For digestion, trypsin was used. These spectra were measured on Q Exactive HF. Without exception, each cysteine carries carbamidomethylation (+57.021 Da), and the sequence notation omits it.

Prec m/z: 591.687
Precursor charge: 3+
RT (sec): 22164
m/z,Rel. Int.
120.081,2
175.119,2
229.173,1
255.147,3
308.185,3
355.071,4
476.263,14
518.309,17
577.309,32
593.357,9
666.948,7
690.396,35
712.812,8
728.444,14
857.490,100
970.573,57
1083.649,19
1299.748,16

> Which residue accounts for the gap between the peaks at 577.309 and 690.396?
Gap: 113.087 | Match: leucine or isoleucine (L/I) | Residue mass: 113.084

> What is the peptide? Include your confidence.
  RTIFPLELLLTGFPR, near certain

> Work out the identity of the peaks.
* 175.12 = y1
* 476.26 = y4
* 577.31 = y5
* 690.40 = y6
* 518.31 = b4
* 308.19 = b5(2+)
* 728.44 = b6
* 857.49 = b7
* 970.57 = b8
* 1083.65 = b9
* 255.15 = y2-NH3
* 120.08 = F immonium

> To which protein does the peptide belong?
Centromere/microtubule binding protein,putative (BN1205_031650, B9PZG9, Toxoplasma gondii), residues 276 to 290.

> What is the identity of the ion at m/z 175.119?
Identity of m/z 175.119: y1 - the last residue (R), charge 1+.